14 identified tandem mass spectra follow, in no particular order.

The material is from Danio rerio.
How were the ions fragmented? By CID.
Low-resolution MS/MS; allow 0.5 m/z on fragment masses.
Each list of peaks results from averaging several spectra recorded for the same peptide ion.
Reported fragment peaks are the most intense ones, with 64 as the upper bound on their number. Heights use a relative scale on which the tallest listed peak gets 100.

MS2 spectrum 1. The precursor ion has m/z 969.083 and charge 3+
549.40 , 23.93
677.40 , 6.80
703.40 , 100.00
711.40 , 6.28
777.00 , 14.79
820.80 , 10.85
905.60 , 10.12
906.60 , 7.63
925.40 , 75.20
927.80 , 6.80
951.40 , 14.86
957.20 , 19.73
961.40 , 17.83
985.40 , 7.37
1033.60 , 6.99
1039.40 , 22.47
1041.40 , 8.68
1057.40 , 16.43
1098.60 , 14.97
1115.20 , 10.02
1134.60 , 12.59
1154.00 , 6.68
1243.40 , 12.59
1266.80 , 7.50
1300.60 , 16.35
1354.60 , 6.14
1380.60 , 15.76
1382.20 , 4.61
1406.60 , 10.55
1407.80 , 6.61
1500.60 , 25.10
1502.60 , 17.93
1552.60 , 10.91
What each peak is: 549.40 y4; 905.60 y7 +DLQ; 1033.60 y8 +Q; 1134.60 y9 +T; 703.40 y12^2 +PSS; 1552.60 y13 +M[+15.9949]; 777.00 y13^2; 820.80 y14^2 +S; 925.40 y16^2 +PL; 961.40 y17^2 +A; 1041.40 y18^2 +C[+57.0215]; 711.40 b6; 985.40 b8 +NC[+57.0215]; 1266.80 b11 +APL; 1500.60 b13 +SM[+15.9949]; 1115.20 b20^2; 1243.40 b22^2 +QE; 1039.40 b9-NH3; 927.80 b17-H2O^2
Candidate: EAYM[+15.9949]AENC[+57.0215]APLSM[+15.9949]PSSTQDLQELC[+57.0215]K (99%)
Matched intensity: 70%; Cleavages seen: 13 of 24; Order not shown by the fragments: E1-E6, P10-L11, P14-S16, D19-L20, L23-K25

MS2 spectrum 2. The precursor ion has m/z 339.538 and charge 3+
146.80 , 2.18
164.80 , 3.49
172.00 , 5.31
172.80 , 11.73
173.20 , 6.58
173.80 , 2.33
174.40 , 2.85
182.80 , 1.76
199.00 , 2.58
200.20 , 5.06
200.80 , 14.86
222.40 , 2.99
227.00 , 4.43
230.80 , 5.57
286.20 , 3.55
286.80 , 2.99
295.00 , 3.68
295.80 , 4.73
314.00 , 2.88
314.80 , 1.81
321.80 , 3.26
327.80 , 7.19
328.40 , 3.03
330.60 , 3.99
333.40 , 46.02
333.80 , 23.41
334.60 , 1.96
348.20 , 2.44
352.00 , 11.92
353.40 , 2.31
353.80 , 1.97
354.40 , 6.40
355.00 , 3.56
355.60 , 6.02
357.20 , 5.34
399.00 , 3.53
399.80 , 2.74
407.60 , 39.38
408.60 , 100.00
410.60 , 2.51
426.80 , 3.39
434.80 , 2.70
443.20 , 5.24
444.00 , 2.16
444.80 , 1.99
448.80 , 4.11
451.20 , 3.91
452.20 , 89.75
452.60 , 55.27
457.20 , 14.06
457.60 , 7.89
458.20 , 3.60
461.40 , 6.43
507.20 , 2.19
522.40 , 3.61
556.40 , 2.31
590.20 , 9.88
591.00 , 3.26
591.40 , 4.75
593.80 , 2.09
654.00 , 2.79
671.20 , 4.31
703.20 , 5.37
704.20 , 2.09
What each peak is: 590.20 y5; 703.20 y6 +L; 352.00 y6^2; 408.60 y7^2 +L; 452.20 y8^2 +S; 200.80 b2 +IS; 314.00 b3 +L; 671.20 b6 +LED; 333.40 p-H2O^3; 704.20 y6 isotope
Candidate: ISLLEDAKK (99%)
Matched intensity: 47%; Cleavages seen: 5 of 8; Species: Danio rerio; Order not shown by the fragments: E5-D6, A7-K9

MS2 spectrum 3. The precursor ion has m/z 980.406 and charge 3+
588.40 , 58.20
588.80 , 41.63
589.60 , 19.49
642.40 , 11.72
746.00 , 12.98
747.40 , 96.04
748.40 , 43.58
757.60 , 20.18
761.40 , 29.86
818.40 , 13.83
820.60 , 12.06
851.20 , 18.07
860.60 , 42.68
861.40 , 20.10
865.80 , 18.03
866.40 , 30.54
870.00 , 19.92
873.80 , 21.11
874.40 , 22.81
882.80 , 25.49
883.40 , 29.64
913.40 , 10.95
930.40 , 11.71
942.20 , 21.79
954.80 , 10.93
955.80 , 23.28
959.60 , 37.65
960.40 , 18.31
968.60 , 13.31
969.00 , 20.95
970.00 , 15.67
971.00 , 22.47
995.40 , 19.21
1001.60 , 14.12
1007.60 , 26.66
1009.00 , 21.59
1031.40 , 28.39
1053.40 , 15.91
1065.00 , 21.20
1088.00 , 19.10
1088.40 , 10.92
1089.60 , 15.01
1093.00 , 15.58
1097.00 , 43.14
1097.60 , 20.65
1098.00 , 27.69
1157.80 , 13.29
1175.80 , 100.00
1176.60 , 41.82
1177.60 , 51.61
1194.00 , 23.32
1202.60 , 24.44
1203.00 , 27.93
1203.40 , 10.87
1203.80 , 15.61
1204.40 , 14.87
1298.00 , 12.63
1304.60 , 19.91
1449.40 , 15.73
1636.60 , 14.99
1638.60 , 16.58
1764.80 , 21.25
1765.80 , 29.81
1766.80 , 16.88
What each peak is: 747.40 y6; 860.60 y7 +I; 1007.60 y8 +M[+15.9949]; 1175.80 y10 +PA; 588.40 y10^2; 1304.60 y11 +E; 746.00 y12^2 +W; 642.40 b5; 757.60 b6 +D; 1001.60 b8 +ED; 818.40 b13^2; 1764.80 b14 +E; 882.80 b14^2; 1097.00 b18^2; 1202.60 b20^2 +PN; 1088.00 b18-H2O^2; 748.40 y6 isotope; 861.40 y7 isotope
Candidate: KPDDWDEDM[+15.9949]DGEWEPAM[+15.9949]IPNPEYK (90%)
Matched intensity: 39%; Cleavages seen: 10 of 23; Order not shown by the fragments: K1-W5, E7-D8, M9-E12, P15-A16, P19-N20, P21-K24

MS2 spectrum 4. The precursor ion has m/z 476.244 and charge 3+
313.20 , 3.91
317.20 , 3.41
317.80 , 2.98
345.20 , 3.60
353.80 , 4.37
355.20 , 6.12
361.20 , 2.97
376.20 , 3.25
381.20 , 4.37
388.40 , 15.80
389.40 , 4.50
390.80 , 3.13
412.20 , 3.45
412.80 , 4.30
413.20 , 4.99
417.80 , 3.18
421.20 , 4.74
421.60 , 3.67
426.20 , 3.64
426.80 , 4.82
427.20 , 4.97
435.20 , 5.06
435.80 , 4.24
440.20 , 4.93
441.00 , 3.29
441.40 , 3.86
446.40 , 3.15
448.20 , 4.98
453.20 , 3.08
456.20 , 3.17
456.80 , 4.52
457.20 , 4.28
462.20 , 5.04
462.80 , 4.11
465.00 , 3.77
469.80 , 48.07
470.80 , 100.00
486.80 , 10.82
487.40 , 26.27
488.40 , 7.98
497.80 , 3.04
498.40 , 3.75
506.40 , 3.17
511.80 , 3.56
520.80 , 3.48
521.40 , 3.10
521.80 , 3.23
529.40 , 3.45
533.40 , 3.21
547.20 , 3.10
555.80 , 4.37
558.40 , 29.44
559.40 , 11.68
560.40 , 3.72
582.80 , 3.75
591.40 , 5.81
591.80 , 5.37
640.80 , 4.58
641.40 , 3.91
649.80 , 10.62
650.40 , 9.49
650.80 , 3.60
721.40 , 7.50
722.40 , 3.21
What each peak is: 317.20 y3 +AVK; 388.40 y4 +A; 487.40 y5 +V; 558.40 y6 +A; 721.40 y7 +Y; 649.80 y11^2; 470.80 b7^2; 389.40 y4 isotope; 488.40 y5 isotope; 559.40 y6 isotope; 722.40 y7 isotope
Candidate: KKEC[+57.0215]C[+57.0215]YAVAAVK (99%)
Matched intensity: 45%; Cleavages seen: 6 of 11; Order not shown by the fragments: K2-C5, A10-K12

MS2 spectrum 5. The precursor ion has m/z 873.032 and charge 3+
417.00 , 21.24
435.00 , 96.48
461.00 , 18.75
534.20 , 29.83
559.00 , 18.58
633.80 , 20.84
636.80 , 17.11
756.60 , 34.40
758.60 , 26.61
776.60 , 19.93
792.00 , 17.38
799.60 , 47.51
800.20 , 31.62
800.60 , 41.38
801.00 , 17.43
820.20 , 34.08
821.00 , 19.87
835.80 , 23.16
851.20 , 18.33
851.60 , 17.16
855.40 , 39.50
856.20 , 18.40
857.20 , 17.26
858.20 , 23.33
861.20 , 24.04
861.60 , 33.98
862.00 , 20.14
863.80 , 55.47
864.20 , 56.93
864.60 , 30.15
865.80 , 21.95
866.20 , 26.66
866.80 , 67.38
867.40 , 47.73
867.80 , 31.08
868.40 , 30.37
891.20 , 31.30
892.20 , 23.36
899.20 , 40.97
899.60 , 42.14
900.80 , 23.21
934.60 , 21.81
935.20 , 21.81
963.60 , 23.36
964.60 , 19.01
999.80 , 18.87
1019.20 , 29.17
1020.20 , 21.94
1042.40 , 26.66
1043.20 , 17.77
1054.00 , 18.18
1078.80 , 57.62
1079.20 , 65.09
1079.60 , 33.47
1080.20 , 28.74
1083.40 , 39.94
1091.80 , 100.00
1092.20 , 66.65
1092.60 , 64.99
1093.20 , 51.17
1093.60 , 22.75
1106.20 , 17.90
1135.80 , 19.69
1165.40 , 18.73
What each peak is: 435.00 y3 +C[+57.0215]QK; 534.20 y4 +V; 858.20 y8; 756.60 y14^2; 799.60 y15^2 +S; 864.20 y17^2 +GA; 899.60 y18^2 +A; 935.20 y19^2 +A; 963.60 y20^2 +G; 1079.20 y22^2 +C[+57.0215]A; 1135.80 y23^2 +I; 461.00 b4; 820.20 b8; 891.20 b9 +A; 1019.20 b11 +GA; 1106.20 b12 +S; 1091.80 b23^2; 417.00 y3-H2O; 1042.40 b22^2 or y10-H2O; 1020.20 b11 isotope
Candidate: DTMIC[+57.0215]AGAAGASSC[+57.0215]M[+15.9949]GDSGGPLVC[+57.0215]QK (99%)
Matched intensity: 37%; Cleavages seen: 11 of 25; Order not shown by the fragments: D1-M3, C5-A6, G10-A11, S13-S18, G19-L22, C24-K26

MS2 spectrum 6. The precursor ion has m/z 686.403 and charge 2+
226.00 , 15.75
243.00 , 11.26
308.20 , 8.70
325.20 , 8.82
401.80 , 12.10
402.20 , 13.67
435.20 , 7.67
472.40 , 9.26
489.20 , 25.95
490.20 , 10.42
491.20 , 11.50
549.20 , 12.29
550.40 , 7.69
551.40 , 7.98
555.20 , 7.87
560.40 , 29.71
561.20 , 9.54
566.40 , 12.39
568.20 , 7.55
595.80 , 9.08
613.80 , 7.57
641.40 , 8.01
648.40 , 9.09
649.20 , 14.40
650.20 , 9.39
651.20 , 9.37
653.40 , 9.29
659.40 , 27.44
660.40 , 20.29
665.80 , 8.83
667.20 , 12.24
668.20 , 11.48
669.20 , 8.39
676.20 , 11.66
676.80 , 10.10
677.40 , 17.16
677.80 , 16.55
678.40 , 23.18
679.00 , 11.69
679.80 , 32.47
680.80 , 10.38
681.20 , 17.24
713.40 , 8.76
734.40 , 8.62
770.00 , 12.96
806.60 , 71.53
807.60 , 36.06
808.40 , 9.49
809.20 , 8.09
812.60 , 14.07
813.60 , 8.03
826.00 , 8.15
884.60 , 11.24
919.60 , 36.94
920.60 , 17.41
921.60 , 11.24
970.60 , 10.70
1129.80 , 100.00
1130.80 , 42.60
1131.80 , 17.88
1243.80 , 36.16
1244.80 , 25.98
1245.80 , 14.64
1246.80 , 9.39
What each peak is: 402.20 y4; 489.20 y5 +S; 560.40 y6 +A; 659.40 y7 +V; 806.60 y8 +F; 919.60 y9 +I; 1129.80 y11 +PL; 1243.80 y12 +N; 566.40 b5; 713.40 b6 +F; 812.60 b7 +V; 970.60 b9 +AS; 641.40 y7-H2O; 435.20 b4-H2O; 677.40 p-H2O^2; 490.20 y5 isotope; 807.60 y8 isotope; 813.60 b7 isotope; 920.60 y9 isotope; 1130.80 y11 isotope; 1244.80 y12 isotope
Candidate: KNPLIFVASPSAK (99%)
Matched intensity: 53%; Cleavages seen: 8 of 12; Species: Danio rerio; Order not shown by the fragments: P3-L4, P10-K13

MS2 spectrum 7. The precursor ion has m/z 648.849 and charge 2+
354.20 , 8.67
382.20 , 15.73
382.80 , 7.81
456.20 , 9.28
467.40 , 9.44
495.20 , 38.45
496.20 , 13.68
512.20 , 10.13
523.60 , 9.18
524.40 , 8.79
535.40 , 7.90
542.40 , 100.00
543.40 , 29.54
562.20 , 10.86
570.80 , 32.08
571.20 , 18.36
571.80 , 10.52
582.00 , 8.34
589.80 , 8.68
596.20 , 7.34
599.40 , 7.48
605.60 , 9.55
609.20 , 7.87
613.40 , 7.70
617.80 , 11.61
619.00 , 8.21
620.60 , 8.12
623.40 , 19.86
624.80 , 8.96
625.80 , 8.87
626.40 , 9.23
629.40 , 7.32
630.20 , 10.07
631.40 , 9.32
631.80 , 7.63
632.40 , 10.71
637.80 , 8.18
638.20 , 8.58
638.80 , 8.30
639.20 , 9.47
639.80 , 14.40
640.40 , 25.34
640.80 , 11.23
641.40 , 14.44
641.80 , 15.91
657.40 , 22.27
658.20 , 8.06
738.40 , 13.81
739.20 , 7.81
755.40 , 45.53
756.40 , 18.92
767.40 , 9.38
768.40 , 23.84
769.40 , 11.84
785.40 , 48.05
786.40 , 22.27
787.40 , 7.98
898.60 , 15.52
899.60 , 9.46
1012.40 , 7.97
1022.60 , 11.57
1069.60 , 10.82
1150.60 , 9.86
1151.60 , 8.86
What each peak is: 542.40 y5; 657.40 y6 +D; 785.40 y7 +Q; 898.60 y8 +I; 1069.60 y10 +GN; 535.40 y10^2; 570.80 y11^2 +A; 620.60 y12^2 +V; 755.40 b8; 1022.60 b11 +PGL; 1150.60 b12 +Q; 768.40 y7-NH3; 382.20 b5-NH3; 623.40 b7-NH3; 738.40 b8-NH3; 639.80 p-H2O^2; 543.40 y5 isotope; 756.40 b8 isotope; 769.40 y7-NH3 isotope; 786.40 y7 isotope; 899.60 y8 isotope; 1151.60 b12 isotope
Candidate: GVAGNIQDPGLQK (99%)
Matched intensity: 53%; Cleavages seen: 9 of 12; Order not shown by the fragments: G4-N5, P9-L11

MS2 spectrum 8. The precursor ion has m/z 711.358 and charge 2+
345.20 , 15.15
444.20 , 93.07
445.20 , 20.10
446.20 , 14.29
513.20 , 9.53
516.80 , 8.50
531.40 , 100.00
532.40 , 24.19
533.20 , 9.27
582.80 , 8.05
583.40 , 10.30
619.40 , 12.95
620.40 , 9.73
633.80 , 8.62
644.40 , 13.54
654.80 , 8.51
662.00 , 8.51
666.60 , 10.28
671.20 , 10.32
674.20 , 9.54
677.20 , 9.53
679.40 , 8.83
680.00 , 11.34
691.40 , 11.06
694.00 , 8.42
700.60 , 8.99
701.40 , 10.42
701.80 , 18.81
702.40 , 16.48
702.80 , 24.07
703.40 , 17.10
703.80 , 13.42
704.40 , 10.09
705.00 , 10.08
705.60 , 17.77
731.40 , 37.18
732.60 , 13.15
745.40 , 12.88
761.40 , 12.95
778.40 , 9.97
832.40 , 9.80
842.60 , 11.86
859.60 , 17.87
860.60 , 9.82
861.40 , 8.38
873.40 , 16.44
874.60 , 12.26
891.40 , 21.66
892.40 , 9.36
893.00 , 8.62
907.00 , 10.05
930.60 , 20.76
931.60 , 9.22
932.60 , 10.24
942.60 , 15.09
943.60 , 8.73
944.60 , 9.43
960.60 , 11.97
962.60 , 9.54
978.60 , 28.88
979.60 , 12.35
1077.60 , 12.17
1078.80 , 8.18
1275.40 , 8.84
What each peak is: 444.20 y4; 531.40 y5 +S; 644.40 y6 +I; 731.40 y7 +S; 859.60 y8 +Q; 930.60 y9 +A; 1077.60 y10 +F; 619.40 y11^2 +C[+57.0215]; 345.20 b3 +IAC[+57.0215]; 691.40 b6 +FAQ; 778.40 b7 +S; 891.40 b8 +I; 978.60 b9 +S; 761.40 b7-NH3; 873.40 b8-H2O; 702.40 p-H2O^2; 445.20 y4 isotope; 532.40 y5 isotope; 732.60 y7 isotope; 860.60 y8 isotope; 892.40 b8 isotope; 931.60 y9 isotope; 979.60 b9 isotope
Candidate: IAC[+57.0215]FAQSISPAEK (99%)
Matched intensity: 54%; Cleavages seen: 8 of 12; Order not shown by the fragments: I1-A2, P10-K13

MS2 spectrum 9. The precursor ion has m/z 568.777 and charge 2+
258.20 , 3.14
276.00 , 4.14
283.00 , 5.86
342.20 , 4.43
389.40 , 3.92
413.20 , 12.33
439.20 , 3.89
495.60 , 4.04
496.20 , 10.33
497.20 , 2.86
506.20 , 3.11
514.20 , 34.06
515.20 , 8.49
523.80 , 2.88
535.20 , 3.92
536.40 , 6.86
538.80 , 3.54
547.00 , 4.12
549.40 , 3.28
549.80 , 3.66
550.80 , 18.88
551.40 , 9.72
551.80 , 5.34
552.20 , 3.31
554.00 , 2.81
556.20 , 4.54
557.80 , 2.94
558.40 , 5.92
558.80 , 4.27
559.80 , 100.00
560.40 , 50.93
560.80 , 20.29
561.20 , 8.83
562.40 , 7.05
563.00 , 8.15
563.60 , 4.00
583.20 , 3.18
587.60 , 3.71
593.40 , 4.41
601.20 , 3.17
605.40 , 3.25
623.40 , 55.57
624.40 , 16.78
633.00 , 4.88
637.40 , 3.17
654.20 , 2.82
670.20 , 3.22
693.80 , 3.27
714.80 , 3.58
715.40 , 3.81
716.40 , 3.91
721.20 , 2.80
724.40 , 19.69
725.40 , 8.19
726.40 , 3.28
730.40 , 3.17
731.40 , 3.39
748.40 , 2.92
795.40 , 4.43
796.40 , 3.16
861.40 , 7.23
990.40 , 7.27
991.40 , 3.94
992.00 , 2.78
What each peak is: 536.40 y4; 623.40 y5 +S; 724.40 y6 +T; 795.40 y7 +A; 342.20 b3 +Q[-17.0265]TE; 413.20 b4 +A; 514.20 b5 +T; 601.20 b6 +S; 748.40 b7 +F; 861.40 b8 +L; 990.40 b9 +E; 258.20 y2-H2O; 605.40 y5-H2O; 496.20 b5-H2O; 583.20 b6-H2O; 730.40 b7-H2O; 731.40 b7-NH3; 559.80 p-H2O^2; 515.20 b5 isotope; 624.40 y5 isotope; 725.40 y6 isotope; 991.40 b9 isotope
Candidate: Q[-17.0265]TEATSFLEK (99%)
Matched intensity: 56%; Cleavages seen: 7 of 9; Order not shown by the fragments: Q1-E3

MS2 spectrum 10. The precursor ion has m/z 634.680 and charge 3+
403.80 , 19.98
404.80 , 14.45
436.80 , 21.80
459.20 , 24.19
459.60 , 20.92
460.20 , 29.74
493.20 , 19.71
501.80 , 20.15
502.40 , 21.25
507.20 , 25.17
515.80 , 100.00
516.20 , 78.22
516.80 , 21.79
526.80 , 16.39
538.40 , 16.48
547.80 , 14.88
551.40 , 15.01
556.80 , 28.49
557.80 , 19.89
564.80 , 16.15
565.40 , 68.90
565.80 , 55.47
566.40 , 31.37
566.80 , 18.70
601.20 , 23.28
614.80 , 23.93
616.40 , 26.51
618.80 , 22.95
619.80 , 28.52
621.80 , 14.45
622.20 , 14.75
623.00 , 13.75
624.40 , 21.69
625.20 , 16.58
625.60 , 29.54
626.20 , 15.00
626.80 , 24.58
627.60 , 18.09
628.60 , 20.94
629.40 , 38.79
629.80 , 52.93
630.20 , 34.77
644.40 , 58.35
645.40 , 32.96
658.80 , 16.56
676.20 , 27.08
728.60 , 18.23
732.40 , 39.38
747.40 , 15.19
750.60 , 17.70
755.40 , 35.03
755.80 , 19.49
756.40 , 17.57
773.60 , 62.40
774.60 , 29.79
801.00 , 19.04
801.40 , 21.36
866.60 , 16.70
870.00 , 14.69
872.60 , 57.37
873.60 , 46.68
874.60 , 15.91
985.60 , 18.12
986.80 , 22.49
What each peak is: 644.40 y6; 773.60 y7 +E; 872.60 y8 +V; 436.80 y8^2; 985.60 y9 +L; 732.40 y13^2; 801.00 y14^2 +H; 866.60 y15^2 +M; 538.40 b5; 459.20 b8^2 +HNQ; 515.80 b9^2 +L; 565.40 b10^2 +V; 629.80 b11^2 +E; 774.60 y7 isotope
Candidate: GLMHVHNQLVEPTLSVK (99%)
Matched intensity: 33%; Cleavages seen: 8 of 16; Order not shown by the fragments: G1-L2, H6-Q8, P12-K17

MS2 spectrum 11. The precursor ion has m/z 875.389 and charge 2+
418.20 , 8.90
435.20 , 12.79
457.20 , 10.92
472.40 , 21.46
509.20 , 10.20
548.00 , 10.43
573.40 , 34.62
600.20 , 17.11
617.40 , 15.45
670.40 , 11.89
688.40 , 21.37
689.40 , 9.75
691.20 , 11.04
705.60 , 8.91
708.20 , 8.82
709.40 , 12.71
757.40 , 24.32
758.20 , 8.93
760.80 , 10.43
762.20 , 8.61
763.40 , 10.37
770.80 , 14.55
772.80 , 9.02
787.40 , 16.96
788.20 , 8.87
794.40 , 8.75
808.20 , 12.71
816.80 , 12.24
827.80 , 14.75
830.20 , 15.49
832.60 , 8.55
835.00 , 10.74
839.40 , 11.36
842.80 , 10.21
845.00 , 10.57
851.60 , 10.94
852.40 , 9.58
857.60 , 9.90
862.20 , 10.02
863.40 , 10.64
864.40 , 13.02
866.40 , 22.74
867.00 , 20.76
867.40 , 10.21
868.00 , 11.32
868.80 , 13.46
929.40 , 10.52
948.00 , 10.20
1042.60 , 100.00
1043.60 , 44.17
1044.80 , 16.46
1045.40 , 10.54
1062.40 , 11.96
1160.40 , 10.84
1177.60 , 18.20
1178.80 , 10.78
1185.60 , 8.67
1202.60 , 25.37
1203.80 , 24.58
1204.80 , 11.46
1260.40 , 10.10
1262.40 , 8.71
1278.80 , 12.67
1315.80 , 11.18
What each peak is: 472.40 y4; 573.40 y5 +T; 688.40 y6 +D; 1042.60 y10; 1202.60 y11 +C[+57.0215]; 1315.80 y12 +I; 435.20 b3 +C[+57.0215]NC[+57.0215]; 708.20 b5 +IC[+57.0215]; 1062.40 b9; 1177.60 b10 +D; 670.40 y6-H2O; 1185.60 y11-NH3; 418.20 b3-NH3; 691.20 b5-NH3; 1045.40 b9-NH3; 787.40 y7 or b6-H2O; 866.40 p-H2O^2; 689.40 y6 isotope; 1043.60 y10 isotope
Candidate: C[+57.0215]NC[+57.0215]IC[+57.0215]PGTVDTPSLR (99%)
Matched intensity: 43%; Cleavages seen: 6 of 14; Species: Danio rerio; Order not shown by the fragments: C1-C3, P6-V9, P12-R15

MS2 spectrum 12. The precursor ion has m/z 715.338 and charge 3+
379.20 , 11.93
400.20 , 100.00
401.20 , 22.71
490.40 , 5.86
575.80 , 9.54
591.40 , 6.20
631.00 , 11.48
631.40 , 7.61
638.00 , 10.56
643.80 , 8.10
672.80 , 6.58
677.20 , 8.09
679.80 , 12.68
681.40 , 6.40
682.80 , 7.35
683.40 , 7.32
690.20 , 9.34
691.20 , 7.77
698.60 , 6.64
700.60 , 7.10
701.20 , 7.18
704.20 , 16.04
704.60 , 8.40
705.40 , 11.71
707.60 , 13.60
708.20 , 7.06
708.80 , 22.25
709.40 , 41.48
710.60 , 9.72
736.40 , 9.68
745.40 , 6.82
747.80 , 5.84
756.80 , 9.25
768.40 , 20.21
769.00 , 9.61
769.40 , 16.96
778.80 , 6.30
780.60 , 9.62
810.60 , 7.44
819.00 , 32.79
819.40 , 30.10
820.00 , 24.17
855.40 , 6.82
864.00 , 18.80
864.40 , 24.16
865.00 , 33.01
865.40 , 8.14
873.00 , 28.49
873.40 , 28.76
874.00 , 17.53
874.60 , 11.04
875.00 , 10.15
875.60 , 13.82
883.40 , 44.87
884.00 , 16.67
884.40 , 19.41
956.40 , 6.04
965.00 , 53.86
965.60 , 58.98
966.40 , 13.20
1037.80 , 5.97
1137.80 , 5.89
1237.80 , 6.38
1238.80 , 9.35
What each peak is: 400.20 y4; 575.80 y11^2; 682.80 y13^2 +DV; 819.00 y16^2 +TGN; 883.40 y17^2 +E; 965.00 y18^2 +Y; 643.80 y18^3; 379.20 b3 +NTY; 679.80 b12^2; 736.40 b13^2 +I; 873.00 b16^2 +TGD; 864.00 b16-H2O^2; 768.40 y15^2 or y8-H2O; 709.40 p-H2O^3; 401.20 y4 isotope
Candidate: NTYETGNDVNLHITGDPGAR (90%)
Matched intensity: 41%; Cleavages seen: 8 of 19; Order not shown by the fragments: N1-T2, T5-N7, D8-V9, N10-H12, T14-D16, P17-R20

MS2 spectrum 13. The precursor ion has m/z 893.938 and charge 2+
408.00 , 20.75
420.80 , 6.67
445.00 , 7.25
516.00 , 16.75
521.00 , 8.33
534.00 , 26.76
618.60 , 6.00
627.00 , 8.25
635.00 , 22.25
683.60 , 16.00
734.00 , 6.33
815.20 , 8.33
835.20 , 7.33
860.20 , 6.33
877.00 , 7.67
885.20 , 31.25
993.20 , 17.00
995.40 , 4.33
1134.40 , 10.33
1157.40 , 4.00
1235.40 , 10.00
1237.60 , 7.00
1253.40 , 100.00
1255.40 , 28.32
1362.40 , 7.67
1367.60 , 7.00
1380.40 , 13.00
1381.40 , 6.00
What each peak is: 408.00 y3 +TC[+57.0215]K; 521.00 y4 +I; 635.00 y5 +N; 734.00 y6 +V; 835.20 y7 +T; 993.20 y9 +TG; 1253.40 y11 +PY; 627.00 y11^2; 683.60 y12^2 +L; 815.20 y14^2 +FD; 420.80 b4; 534.00 b5 +L; 1235.40 y11-H2O; 516.00 b5-H2O; 877.00 b8-H2O; 1134.40 b11-H2O; 1362.40 b13-NH3
Candidate: ASFDLPYTGTVNITC[+57.0215]K (99%)
Matched intensity: 71%; Cleavages seen: 9 of 15; Order not shown by the fragments: A1-S2, F3-D4, P6-Y7, T8-G9, T14-K16

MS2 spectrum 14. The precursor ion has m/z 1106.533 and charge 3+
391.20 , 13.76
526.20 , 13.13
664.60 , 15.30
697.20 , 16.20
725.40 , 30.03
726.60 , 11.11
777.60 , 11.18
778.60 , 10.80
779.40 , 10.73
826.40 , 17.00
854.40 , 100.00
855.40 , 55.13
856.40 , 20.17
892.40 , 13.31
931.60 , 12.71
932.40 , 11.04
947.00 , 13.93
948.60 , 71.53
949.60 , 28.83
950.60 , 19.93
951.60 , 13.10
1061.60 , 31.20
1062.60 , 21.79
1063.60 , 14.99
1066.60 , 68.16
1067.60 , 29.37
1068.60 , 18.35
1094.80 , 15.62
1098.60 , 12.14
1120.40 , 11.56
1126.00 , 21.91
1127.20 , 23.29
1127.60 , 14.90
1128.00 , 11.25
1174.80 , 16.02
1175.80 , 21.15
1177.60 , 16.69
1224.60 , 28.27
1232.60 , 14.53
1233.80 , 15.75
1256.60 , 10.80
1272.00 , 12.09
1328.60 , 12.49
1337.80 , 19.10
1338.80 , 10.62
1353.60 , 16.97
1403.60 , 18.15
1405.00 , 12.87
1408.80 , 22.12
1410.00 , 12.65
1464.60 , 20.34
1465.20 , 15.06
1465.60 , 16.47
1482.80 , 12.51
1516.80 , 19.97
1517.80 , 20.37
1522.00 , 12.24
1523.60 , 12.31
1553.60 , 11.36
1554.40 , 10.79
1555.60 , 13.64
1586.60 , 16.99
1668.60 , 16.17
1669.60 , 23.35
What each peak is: 391.20 y3 +MLK; 948.60 y9; 1061.60 y10 +L; 1174.80 y11 +L; 1337.80 y12 +Y; 1408.80 y13 +A; 1522.00 y14 +I; 1232.60 y23^2; 526.20 b4; 725.40 b6 +QA; 854.40 b7 +E; 1066.60 b9 +PD; 1224.60 b11 +GT; 1353.60 b12 +E; 1482.80 b13 +E; 1553.60 b14 +A; 777.60 b14^2; 1668.60 b15 +D; 1586.60 b29^2; 1516.80 y28-H2O^2; 931.60 y26^3 or y9-NH3; 1464.60 b27^2 or b13-H2O; 726.60 b6 isotope; 855.40 b7 isotope; 949.60 y9 isotope; 1062.60 y10 isotope; 1067.60 b9 isotope; 1338.80 y12 isotope; 1410.00 y13 isotope; 1554.40 b14 isotope
Candidate: Q[-17.0265]REEQAEPDGTEEADKIAYLLGLNSADMLK (99%)
Matched intensity: 59%; Cleavages seen: 17 of 29; Order not shown by the fragments: Q1-E4, Q5-A6, P8-D9, G10-T11, G22-D27, M28-L29